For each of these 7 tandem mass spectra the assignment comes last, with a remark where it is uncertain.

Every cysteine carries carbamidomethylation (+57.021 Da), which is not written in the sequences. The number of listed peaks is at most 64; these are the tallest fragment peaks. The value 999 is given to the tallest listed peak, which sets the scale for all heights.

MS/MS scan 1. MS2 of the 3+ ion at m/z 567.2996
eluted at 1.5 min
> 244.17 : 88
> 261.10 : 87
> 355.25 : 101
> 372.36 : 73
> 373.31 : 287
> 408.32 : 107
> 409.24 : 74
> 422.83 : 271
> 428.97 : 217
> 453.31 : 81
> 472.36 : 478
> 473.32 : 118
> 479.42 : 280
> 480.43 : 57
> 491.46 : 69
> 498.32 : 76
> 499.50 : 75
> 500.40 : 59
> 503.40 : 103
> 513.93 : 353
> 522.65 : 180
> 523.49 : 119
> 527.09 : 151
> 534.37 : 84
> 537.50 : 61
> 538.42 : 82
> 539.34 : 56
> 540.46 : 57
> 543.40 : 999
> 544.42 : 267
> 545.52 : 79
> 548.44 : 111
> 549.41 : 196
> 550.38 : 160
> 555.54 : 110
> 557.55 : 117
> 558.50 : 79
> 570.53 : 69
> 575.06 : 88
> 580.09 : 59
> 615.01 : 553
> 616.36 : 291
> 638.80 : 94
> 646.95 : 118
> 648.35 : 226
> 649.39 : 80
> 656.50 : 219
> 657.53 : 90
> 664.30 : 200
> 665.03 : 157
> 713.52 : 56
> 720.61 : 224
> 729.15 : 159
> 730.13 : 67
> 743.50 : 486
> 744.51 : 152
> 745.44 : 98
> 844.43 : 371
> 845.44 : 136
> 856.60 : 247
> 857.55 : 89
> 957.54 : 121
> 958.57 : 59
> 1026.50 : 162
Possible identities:
#1 MEFPE[+14.0157]PVISIAVEPK (prob. 85%)
Ion assignments:
> 244.17 : 88 <y2+>
> 261.10 : 87 <b2+>
> 355.25 : 101 <y3-H2O+>
> 372.36 : 73 <y7++>
> 373.31 : 287 <y3+>
> 408.32 : 107 <b3+>
> 409.24 : 74 <none>
> 422.83 : 271 <b7++>
> 428.97 : 217 <y8++>
> 453.31 : 81 <none>
> 472.36 : 478 <y4+>
> 473.32 : 118 <y4+ iso1>
> 479.42 : 280 <b8++>
> 480.43 : 57 <none>
> 491.46 : 69 <none>
> 498.32 : 76 <none>
> 499.50 : 75 <none>
> 500.40 : 59 <none>
> 503.40 : 103 <none>
> 513.93 : 353 <b9-H2O++>
> 522.65 : 180 <none>
> 523.49 : 119 <none>
> 527.09 : 151 <y10++>
> 534.37 : 84 <none>
> 537.50 : 61 <none>
> 538.42 : 82 <none>
> 539.34 : 56 <none>
> 540.46 : 57 <none>
> 543.40 : 999 <y5+>
> 544.42 : 267 <y5+ iso1>
> 545.52 : 79 <none>
> 548.44 : 111 <none>
> 549.41 : 196 <none>
> 550.38 : 160 <none>
> 555.54 : 110 <none>
> 557.55 : 117 <none>
> 558.50 : 79 <none>
> 570.53 : 69 <b10-H2O++>
> 575.06 : 88 <none>
> 580.09 : 59 <none>
> 615.01 : 553 <b11++>
> 616.36 : 291 <none>
> 638.80 : 94 <none>
> 646.95 : 118 <y12++>
> 648.35 : 226 <b5+>
> 649.39 : 80 <b5+ iso1>
> 656.50 : 219 <y6+>
> 657.53 : 90 <y6+ iso1>
> 664.30 : 200 <none>
> 665.03 : 157 <none>
> 713.52 : 56 <none>
> 720.61 : 224 <y13++>
> 729.15 : 159 <b13++>
> 730.13 : 67 <none>
> 743.50 : 486 <y7+>
> 744.51 : 152 <y7+ iso1>
> 745.44 : 98 <none>
> 844.43 : 371 <b7+>
> 845.44 : 136 <b7+ iso1>
> 856.60 : 247 <y8+>
> 857.55 : 89 <y8+ iso1>
> 957.54 : 121 <b8+>
> 958.57 : 59 <b8+ iso1>
> 1026.50 : 162 <none>

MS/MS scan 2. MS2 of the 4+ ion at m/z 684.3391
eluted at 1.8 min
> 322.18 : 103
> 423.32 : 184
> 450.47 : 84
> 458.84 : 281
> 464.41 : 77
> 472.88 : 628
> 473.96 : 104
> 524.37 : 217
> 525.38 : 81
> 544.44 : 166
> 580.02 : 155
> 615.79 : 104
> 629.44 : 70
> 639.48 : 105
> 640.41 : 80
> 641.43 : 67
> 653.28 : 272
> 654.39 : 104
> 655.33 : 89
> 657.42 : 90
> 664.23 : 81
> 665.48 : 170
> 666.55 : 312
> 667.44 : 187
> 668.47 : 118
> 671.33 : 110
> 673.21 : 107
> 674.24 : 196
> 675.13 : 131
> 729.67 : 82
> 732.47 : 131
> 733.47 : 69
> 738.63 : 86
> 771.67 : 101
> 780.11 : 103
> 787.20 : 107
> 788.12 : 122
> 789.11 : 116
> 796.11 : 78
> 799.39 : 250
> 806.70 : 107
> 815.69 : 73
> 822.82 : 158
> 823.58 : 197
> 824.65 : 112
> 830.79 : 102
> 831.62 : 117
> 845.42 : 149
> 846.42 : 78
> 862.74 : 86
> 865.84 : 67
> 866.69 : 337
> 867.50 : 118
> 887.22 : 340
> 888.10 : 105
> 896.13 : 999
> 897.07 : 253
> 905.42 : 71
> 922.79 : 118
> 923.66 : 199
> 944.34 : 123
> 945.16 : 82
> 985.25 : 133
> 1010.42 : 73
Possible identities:
#1 AHYVLM[+15.9949]NVE[+14.0157]APQEVIDELETTFR (prob. 55%)
#2 AH[+15.9949]YVLMNVE[+14.0157]APQEVIDELETTFR (prob. 10%)
#3 AHYVLM[+15.9949]NVEAPQE[+14.0157]VIDELETTFR (prob. 10%)
The site of the modification is ambiguous.
Ion assignments (top candidate):
> 322.18 : 103 <y2+>
> 423.32 : 184 <y3+>
> 450.47 : 84 <none>
> 458.84 : 281 <none>
> 464.41 : 77 <none>
> 472.88 : 628 <b8++>
> 473.96 : 104 <none>
> 524.37 : 217 <y4+>
> 525.38 : 81 <y4+ iso1>
> 544.44 : 166 <b9++>
> 580.02 : 155 <b10++>
> 615.79 : 104 <none>
> 629.44 : 70 <none>
> 639.48 : 105 <none>
> 640.41 : 80 <none>
> 641.43 : 67 <none>
> 653.28 : 272 <y5+>
> 654.39 : 104 <y5+ iso1>
> 655.33 : 89 <none>
> 657.42 : 90 <none>
> 664.23 : 81 <none>
> 665.48 : 170 <none>
> 666.55 : 312 <none>
> 667.44 : 187 <none>
> 668.47 : 118 <none>
> 671.33 : 110 <none>
> 673.21 : 107 <none>
> 674.24 : 196 <none>
> 675.13 : 131 <none>
> 729.67 : 82 <none>
> 732.47 : 131 <none>
> 733.47 : 69 <none>
> 738.63 : 86 <none>
> 771.67 : 101 <none>
> 780.11 : 103 <none>
> 787.20 : 107 <none>
> 788.12 : 122 <none>
> 789.11 : 116 <none>
> 796.11 : 78 <none>
> 799.39 : 250 <none>
> 806.70 : 107 <b14++>
> 815.69 : 73 <none>
> 822.82 : 158 <none>
> 823.58 : 197 <none>
> 824.65 : 112 <none>
> 830.79 : 102 <none>
> 831.62 : 117 <none>
> 845.42 : 149 <b7+>
> 846.42 : 78 <b7+ iso1>
> 862.74 : 86 <none>
> 865.84 : 67 <none>
> 866.69 : 337 <none>
> 867.50 : 118 <none>
> 887.22 : 340 <y15-H2O++>
> 888.10 : 105 <none>
> 896.13 : 999 <y15++>
> 897.07 : 253 <none>
> 905.42 : 71 <none>
> 922.79 : 118 <none>
> 923.66 : 199 <none>
> 944.34 : 123 <none>
> 945.16 : 82 <none>
> 985.25 : 133 <b17++>
> 1010.42 : 73 <y8+>

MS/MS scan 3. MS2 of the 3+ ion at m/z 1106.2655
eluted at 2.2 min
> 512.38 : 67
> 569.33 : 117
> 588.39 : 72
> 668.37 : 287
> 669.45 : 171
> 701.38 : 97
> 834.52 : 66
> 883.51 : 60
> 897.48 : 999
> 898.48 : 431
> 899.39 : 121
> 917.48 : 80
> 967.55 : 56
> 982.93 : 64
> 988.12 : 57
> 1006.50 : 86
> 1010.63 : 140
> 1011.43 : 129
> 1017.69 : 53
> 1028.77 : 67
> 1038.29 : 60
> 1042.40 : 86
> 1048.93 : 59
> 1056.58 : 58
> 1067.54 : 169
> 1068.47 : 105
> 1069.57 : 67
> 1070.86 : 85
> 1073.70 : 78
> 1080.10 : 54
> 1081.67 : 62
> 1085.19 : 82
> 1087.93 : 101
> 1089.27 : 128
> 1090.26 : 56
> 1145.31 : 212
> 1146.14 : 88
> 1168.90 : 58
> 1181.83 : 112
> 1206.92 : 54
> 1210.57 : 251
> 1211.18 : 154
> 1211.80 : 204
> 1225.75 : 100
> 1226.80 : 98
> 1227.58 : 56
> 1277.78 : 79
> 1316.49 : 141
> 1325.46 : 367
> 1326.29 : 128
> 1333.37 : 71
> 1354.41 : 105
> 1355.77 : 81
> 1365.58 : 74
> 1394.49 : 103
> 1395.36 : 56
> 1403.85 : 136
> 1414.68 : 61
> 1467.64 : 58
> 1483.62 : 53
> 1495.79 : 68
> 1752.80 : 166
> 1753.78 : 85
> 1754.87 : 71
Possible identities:
#1 [+42.0106]-IVTGVGVPQITAVSDAVEALEGTGIPVIADGGIR (prob. 85%)
Ion assignments:
> 512.38 : 67 <b5+>
> 569.33 : 117 <b6+>
> 588.39 : 72 <y6+>
> 668.37 : 287 <b7+>
> 669.45 : 171 <none>
> 701.38 : 97 <y7+>
> 834.52 : 66 <y17++>
> 883.51 : 60 <none>
> 897.48 : 999 <y9+>
> 898.48 : 431 <y9+ iso1>
> 899.39 : 121 <none>
> 917.48 : 80 <none>
> 967.55 : 56 <none>
> 982.93 : 64 <none>
> 988.12 : 57 <none>
> 1006.50 : 86 <b10+>
> 1010.63 : 140 <y10+>
> 1011.43 : 129 <none>
> 1017.69 : 53 <none>
> 1028.77 : 67 <none>
> 1038.29 : 60 <none>
> 1042.40 : 86 <none>
> 1048.93 : 59 <none>
> 1056.58 : 58 <none>
> 1067.54 : 169 <y11+>
> 1068.47 : 105 <y11+ iso1>
> 1069.57 : 67 <none>
> 1070.86 : 85 <none>
> 1073.70 : 78 <none>
> 1080.10 : 54 <none>
> 1081.67 : 62 <none>
> 1085.19 : 82 <none>
> 1087.93 : 101 <none>
> 1089.27 : 128 <none>
> 1090.26 : 56 <none>
> 1145.31 : 212 <b24-H2O++>
> 1146.14 : 88 <none>
> 1168.90 : 58 <none>
> 1181.83 : 112 <none>
> 1206.92 : 54 <none>
> 1210.57 : 251 <b25++>
> 1211.18 : 154 <none>
> 1211.80 : 204 <none>
> 1225.75 : 100 <y13+>
> 1226.80 : 98 <none>
> 1227.58 : 56 <none>
> 1277.78 : 79 <b13+>
> 1316.49 : 141 <none>
> 1325.46 : 367 <y27++>
> 1326.29 : 128 <none>
> 1333.37 : 71 <none>
> 1354.41 : 105 <none>
> 1355.77 : 81 <none>
> 1365.58 : 74 <none>
> 1394.49 : 103 <none>
> 1395.36 : 56 <none>
> 1403.85 : 136 <none>
> 1414.68 : 61 <none>
> 1467.64 : 58 <y15+>
> 1483.62 : 53 <none>
> 1495.79 : 68 <none>
> 1752.80 : 166 <none>
> 1753.78 : 85 <none>
> 1754.87 : 71 <none>

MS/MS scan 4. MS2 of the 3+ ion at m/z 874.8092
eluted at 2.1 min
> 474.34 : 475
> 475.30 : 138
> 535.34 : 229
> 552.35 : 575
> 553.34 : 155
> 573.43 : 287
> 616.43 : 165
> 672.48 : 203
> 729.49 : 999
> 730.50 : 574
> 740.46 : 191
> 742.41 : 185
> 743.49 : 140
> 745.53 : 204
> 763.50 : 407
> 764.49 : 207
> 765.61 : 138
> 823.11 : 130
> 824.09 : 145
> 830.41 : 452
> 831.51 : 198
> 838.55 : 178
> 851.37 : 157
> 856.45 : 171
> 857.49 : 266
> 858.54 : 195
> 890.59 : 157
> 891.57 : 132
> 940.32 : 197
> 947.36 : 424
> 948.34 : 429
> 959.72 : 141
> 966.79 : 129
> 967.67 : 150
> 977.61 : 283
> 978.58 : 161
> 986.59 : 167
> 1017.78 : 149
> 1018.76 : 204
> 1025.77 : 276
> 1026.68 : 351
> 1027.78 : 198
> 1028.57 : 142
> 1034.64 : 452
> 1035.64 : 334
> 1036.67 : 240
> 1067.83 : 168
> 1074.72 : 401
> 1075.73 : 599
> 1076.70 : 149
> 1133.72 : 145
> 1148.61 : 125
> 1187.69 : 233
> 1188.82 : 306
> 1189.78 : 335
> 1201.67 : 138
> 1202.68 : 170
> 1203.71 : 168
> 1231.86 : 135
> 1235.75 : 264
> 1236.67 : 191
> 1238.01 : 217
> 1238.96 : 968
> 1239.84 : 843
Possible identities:
#1 LGAN[+0.9840]PVPLQLAIGAEEAFTGVVDLVK (prob. 80%)
#2 LGANPVPLQ[+0.9840]LAIGAEEAFTGVVDLVK (prob. 10%)
The site of the modification is ambiguous.
Ion assignments (top candidate):
> 474.34 : 475 <y4+>
> 475.30 : 138 <y4+ iso1>
> 535.34 : 229 <b6-H2O+>
> 552.35 : 575 <none>
> 553.34 : 155 <none>
> 573.43 : 287 <y5+>
> 616.43 : 165 <none>
> 672.48 : 203 <y6+>
> 729.49 : 999 <y7+>
> 730.50 : 574 <y7+ iso1>
> 740.46 : 191 <none>
> 742.41 : 185 <none>
> 743.49 : 140 <none>
> 745.53 : 204 <none>
> 763.50 : 407 <b8+>
> 764.49 : 207 <b8+ iso1>
> 765.61 : 138 <none>
> 823.11 : 130 <none>
> 824.09 : 145 <none>
> 830.41 : 452 <y8+>
> 831.51 : 198 <y8+ iso1>
> 838.55 : 178 <none>
> 851.37 : 157 <none>
> 856.45 : 171 <none>
> 857.49 : 266 <none>
> 858.54 : 195 <none>
> 890.59 : 157 <none>
> 891.57 : 132 <none>
> 940.32 : 197 <none>
> 947.36 : 424 <b19++>
> 948.34 : 429 <none>
> 959.72 : 141 <none>
> 966.79 : 129 <none>
> 967.67 : 150 <none>
> 977.61 : 283 <y9+>
> 978.58 : 161 <y9+ iso1>
> 986.59 : 167 <b10-H2O+>
> 1017.78 : 149 <none>
> 1018.76 : 204 <none>
> 1025.77 : 276 <b21++>
> 1026.68 : 351 <none>
> 1027.78 : 198 <none>
> 1028.57 : 142 <none>
> 1034.64 : 452 <none>
> 1035.64 : 334 <none>
> 1036.67 : 240 <none>
> 1067.83 : 168 <none>
> 1074.72 : 401 <none>
> 1075.73 : 599 <none>
> 1076.70 : 149 <none>
> 1133.72 : 145 <y22++>
> 1148.61 : 125 <none>
> 1187.69 : 233 <none>
> 1188.82 : 306 <b12+>
> 1189.78 : 335 <none>
> 1201.67 : 138 <none>
> 1202.68 : 170 <none>
> 1203.71 : 168 <none>
> 1231.86 : 135 <none>
> 1235.75 : 264 <none>
> 1236.67 : 191 <none>
> 1238.01 : 217 <none>
> 1238.96 : 968 <b25++>
> 1239.84 : 843 <none>

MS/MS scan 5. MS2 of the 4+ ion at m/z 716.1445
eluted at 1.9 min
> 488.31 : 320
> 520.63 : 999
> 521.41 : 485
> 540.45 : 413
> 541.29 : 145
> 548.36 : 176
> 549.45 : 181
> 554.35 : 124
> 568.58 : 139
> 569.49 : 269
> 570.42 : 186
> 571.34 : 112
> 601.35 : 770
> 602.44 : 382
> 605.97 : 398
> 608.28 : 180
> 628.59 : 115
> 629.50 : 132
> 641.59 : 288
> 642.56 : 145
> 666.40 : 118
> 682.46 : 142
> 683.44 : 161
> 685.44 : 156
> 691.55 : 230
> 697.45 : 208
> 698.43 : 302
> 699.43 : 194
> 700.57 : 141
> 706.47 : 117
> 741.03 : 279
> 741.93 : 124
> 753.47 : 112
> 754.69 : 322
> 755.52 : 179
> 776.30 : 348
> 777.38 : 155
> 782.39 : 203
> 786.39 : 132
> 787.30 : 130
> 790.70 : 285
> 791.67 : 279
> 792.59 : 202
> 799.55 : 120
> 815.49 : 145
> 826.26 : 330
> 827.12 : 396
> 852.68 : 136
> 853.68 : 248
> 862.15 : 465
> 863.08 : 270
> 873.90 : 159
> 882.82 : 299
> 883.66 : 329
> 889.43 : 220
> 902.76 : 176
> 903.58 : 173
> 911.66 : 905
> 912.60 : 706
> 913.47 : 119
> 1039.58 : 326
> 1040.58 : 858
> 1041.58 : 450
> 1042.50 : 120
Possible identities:
#1 AQILQQAGTSVLAQANQVPQN[+0.9840]VLSLLR (prob. 75%)
#2 AQILQQAGTSVLAQANQVPQ[+0.9840]NVLSLLR (prob. 20%)
The site of the modification is ambiguous.
Ion assignments (top candidate):
> 488.31 : 320 <y4+>
> 520.63 : 999 <none>
> 521.41 : 485 <none>
> 540.45 : 413 <none>
> 541.29 : 145 <none>
> 548.36 : 176 <none>
> 549.45 : 181 <none>
> 554.35 : 124 <b5+>
> 568.58 : 139 <none>
> 569.49 : 269 <none>
> 570.42 : 186 <none>
> 571.34 : 112 <none>
> 601.35 : 770 <y5+>
> 602.44 : 382 <y5+ iso1>
> 605.97 : 398 <none>
> 608.28 : 180 <none>
> 628.59 : 115 <none>
> 629.50 : 132 <none>
> 641.59 : 288 <b13++>
> 642.56 : 145 <none>
> 666.40 : 118 <none>
> 682.46 : 142 <b6+ or y6-H2O+>
> 683.44 : 161 <none>
> 685.44 : 156 <none>
> 691.55 : 230 <none>
> 697.45 : 208 <none>
> 698.43 : 302 <none>
> 699.43 : 194 <none>
> 700.57 : 141 <none>
> 706.47 : 117 <none>
> 741.03 : 279 <b15++>
> 741.93 : 124 <none>
> 753.47 : 112 <b7+>
> 754.69 : 322 <none>
> 755.52 : 179 <none>
> 776.30 : 348 <none>
> 777.38 : 155 <none>
> 782.39 : 203 <none>
> 786.39 : 132 <none>
> 787.30 : 130 <none>
> 790.70 : 285 <none>
> 791.67 : 279 <none>
> 792.59 : 202 <none>
> 799.55 : 120 <none>
> 815.49 : 145 <y7+>
> 826.26 : 330 <y15++>
> 827.12 : 396 <none>
> 852.68 : 136 <none>
> 853.68 : 248 <none>
> 862.15 : 465 <b17++>
> 863.08 : 270 <none>
> 873.90 : 159 <none>
> 882.82 : 299 <none>
> 883.66 : 329 <none>
> 889.43 : 220 <none>
> 902.76 : 176 <none>
> 903.58 : 173 <none>
> 911.66 : 905 <b18++ or b9+>
> 912.60 : 706 <none>
> 913.47 : 119 <none>
> 1039.58 : 326 <none>
> 1040.58 : 858 <y9+>
> 1041.58 : 450 <y9+ iso1>
> 1042.50 : 120 <none>

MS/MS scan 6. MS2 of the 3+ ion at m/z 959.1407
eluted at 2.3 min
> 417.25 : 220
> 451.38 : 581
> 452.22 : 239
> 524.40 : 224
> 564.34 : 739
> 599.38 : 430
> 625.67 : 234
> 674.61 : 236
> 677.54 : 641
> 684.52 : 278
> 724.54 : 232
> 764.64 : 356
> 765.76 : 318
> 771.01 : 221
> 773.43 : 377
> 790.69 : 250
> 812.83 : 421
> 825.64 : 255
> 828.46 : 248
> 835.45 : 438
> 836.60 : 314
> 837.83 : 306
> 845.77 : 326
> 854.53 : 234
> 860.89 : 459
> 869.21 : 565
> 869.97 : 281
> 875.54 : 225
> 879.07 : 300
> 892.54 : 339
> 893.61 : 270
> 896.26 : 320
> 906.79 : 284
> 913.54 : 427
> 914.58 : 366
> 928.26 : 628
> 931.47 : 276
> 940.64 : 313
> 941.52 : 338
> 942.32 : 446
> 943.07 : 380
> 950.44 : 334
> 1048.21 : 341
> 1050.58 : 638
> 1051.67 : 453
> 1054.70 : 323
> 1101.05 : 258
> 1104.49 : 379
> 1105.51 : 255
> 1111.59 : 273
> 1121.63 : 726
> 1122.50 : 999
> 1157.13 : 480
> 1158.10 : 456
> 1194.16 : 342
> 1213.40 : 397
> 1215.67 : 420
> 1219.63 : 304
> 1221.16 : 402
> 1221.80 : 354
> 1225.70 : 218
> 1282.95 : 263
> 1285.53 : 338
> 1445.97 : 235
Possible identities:
#1 [+42.0106]-DFQSLMAGETSFLATLANTSALLFER (prob. 35%)
Ion assignments:
> 417.25 : 220 <none>
> 451.38 : 581 <y3+>
> 452.22 : 239 <y3+ iso1>
> 524.40 : 224 <none>
> 564.34 : 739 <y4+>
> 599.38 : 430 <none>
> 625.67 : 234 <none>
> 674.61 : 236 <none>
> 677.54 : 641 <y5+>
> 684.52 : 278 <none>
> 724.54 : 232 <none>
> 764.64 : 356 <none>
> 765.76 : 318 <none>
> 771.01 : 221 <b14++>
> 773.43 : 377 <none>
> 790.69 : 250 <none>
> 812.83 : 421 <none>
> 825.64 : 255 <none>
> 828.46 : 248 <none>
> 835.45 : 438 <b7+ or y7+>
> 836.60 : 314 <none>
> 837.83 : 306 <none>
> 845.77 : 326 <none>
> 854.53 : 234 <none>
> 860.89 : 459 <none>
> 869.21 : 565 <none>
> 869.97 : 281 <none>
> 875.54 : 225 <none>
> 879.07 : 300 <none>
> 892.54 : 339 <b8+>
> 893.61 : 270 <none>
> 896.26 : 320 <none>
> 906.79 : 284 <none>
> 913.54 : 427 <b17++>
> 914.58 : 366 <none>
> 928.26 : 628 <y17++>
> 931.47 : 276 <none>
> 940.64 : 313 <none>
> 941.52 : 338 <none>
> 942.32 : 446 <none>
> 943.07 : 380 <none>
> 950.44 : 334 <none>
> 1048.21 : 341 <none>
> 1050.58 : 638 <y9+>
> 1051.67 : 453 <y9+ iso1>
> 1054.70 : 323 <none>
> 1101.05 : 258 <none>
> 1104.49 : 379 <b10-H2O+>
> 1105.51 : 255 <none>
> 1111.59 : 273 <none>
> 1121.63 : 726 <y10+>
> 1122.50 : 999 <b10+>
> 1157.13 : 480 <none>
> 1158.10 : 456 <none>
> 1194.16 : 342 <none>
> 1213.40 : 397 <b23++>
> 1215.67 : 420 <none>
> 1219.63 : 304 <none>
> 1221.16 : 402 <none>
> 1221.80 : 354 <none>
> 1225.70 : 218 <none>
> 1282.95 : 263 <none>
> 1285.53 : 338 <none>
> 1445.97 : 235 <none>

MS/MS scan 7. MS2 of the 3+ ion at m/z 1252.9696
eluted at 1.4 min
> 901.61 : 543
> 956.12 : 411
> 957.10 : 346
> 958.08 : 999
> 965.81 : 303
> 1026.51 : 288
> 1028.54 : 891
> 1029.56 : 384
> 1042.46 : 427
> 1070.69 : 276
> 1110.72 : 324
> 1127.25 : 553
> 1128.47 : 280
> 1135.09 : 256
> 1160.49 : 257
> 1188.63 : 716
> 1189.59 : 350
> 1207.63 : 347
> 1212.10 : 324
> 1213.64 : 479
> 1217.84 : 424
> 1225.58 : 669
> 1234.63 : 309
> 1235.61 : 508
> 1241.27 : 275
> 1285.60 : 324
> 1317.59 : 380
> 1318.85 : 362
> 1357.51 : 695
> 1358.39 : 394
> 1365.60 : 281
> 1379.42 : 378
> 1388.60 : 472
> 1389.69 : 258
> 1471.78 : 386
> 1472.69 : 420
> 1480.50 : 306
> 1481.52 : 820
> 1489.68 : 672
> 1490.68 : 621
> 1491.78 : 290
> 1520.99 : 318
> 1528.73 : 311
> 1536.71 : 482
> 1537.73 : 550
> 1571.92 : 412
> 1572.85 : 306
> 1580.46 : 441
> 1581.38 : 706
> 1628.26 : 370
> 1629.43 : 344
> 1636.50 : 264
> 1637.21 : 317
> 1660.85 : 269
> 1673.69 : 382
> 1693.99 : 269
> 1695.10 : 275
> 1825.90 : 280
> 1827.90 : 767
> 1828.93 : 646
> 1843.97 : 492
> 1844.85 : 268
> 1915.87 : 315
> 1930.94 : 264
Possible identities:
#1 GN[+0.9840]VINLSLGFSHPVDHQLPAGITAECPTQTEIVLK (prob. 35%)
#2 GNVIN[+0.9840]LSLGFSHPVDHQLPAGITAECPTQTEIVLK (prob. 35%)
#3 GNVINLSLGFSHPVDHQ[+0.9840]LPAGITAECPTQTEIVLK (prob. 5%)
The site of the modification is ambiguous.
Ion assignments (top candidate):
> 901.61 : 543 <none>
> 956.12 : 411 <none>
> 957.10 : 346 <none>
> 958.08 : 999 <none>
> 965.81 : 303 <none>
> 1026.51 : 288 <y19-NH3++ or y19-H2O++>
> 1028.54 : 891 <y9+>
> 1029.56 : 384 <y9+ iso1>
> 1042.46 : 427 <none>
> 1070.69 : 276 <none>
> 1110.72 : 324 <none>
> 1127.25 : 553 <none>
> 1128.47 : 280 <none>
> 1135.09 : 256 <none>
> 1160.49 : 257 <none>
> 1188.63 : 716 <y10+>
> 1189.59 : 350 <y10+ iso1>
> 1207.63 : 347 <none>
> 1212.10 : 324 <none>
> 1213.64 : 479 <none>
> 1217.84 : 424 <none>
> 1225.58 : 669 <none>
> 1234.63 : 309 <none>
> 1235.61 : 508 <none>
> 1241.27 : 275 <none>
> 1285.60 : 324 <b25++>
> 1317.59 : 380 <y11+>
> 1318.85 : 362 <none>
> 1357.51 : 695 <none>
> 1358.39 : 394 <none>
> 1365.60 : 281 <b26++>
> 1379.42 : 378 <none>
> 1388.60 : 472 <y12+>
> 1389.69 : 258 <y12+ iso1>
> 1471.78 : 386 <none>
> 1472.69 : 420 <none>
> 1480.50 : 306 <none>
> 1481.52 : 820 <none>
> 1489.68 : 672 <y13+>
> 1490.68 : 621 <y13+ iso1>
> 1491.78 : 290 <none>
> 1520.99 : 318 <none>
> 1528.73 : 311 <b29++>
> 1536.71 : 482 <none>
> 1537.73 : 550 <none>
> 1571.92 : 412 <none>
> 1572.85 : 306 <none>
> 1580.46 : 441 <none>
> 1581.38 : 706 <none>
> 1628.26 : 370 <none>
> 1629.43 : 344 <none>
> 1636.50 : 264 <none>
> 1637.21 : 317 <none>
> 1660.85 : 269 <a16+>
> 1673.69 : 382 <none>
> 1693.99 : 269 <none>
> 1695.10 : 275 <none>
> 1825.90 : 280 <none>
> 1827.90 : 767 <y17+>
> 1828.93 : 646 <y17+ iso1>
> 1843.97 : 492 <none>
> 1844.85 : 268 <none>
> 1915.87 : 315 <none>
> 1930.94 : 264 <none>

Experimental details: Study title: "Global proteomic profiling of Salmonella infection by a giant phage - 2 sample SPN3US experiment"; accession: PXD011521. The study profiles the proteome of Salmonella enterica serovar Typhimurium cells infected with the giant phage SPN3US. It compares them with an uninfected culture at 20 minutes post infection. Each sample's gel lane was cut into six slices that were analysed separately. The proteins were cleaved with trypsin. The instrument used was LTQ Orbitrap Velos. Fragments were measured at unit resolution, so match them within 0.5 m/z.